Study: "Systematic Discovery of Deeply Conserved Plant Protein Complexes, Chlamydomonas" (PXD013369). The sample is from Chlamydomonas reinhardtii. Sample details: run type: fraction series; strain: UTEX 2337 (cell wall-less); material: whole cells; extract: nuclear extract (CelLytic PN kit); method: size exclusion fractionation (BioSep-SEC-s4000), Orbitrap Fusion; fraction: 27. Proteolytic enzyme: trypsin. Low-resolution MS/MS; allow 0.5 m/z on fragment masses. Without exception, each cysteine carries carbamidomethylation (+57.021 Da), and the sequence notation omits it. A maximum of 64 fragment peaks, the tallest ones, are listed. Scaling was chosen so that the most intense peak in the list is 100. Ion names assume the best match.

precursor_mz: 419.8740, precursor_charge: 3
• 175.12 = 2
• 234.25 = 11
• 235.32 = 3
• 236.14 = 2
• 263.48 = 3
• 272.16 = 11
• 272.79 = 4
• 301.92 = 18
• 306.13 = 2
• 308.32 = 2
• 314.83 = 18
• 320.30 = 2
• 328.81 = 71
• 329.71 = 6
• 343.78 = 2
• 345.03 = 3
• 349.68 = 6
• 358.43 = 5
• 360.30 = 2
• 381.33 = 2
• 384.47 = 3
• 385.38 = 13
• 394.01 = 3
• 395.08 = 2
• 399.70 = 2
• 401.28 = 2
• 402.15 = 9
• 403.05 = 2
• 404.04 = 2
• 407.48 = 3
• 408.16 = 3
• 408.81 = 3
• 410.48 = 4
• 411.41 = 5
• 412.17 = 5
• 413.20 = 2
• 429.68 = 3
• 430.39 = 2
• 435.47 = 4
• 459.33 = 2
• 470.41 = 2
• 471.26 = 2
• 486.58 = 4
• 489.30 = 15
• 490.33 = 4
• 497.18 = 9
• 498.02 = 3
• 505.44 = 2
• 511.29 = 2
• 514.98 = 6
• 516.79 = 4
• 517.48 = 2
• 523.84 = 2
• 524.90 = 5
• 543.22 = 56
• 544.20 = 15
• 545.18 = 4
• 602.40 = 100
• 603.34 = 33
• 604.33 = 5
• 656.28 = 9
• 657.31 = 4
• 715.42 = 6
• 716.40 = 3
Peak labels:
489.30	y4
602.40	y5
301.92	y5^2
715.42	y6
358.43	y6^2
412.17	b3
543.22	b4
272.16	b4^2
656.28	b5
328.81	b5^2
385.38	b6^2
490.33	y4 M+1
544.20	b4 M+1
603.34	y5 M+1
657.31	b5 M+1
716.40	y6 M+1
Assignment: HCNMILENVK 99%
Monoisotopic mass: 1256.6006 Da; Bonds covered: 4 of 9; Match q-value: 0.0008; Protein: Small nuclear ribonucleoprotein Sm D2 (CHLRE_10g453450v5, A8I074); Protein positions: 58-67; Precursor neutral mass: 1256.600 Da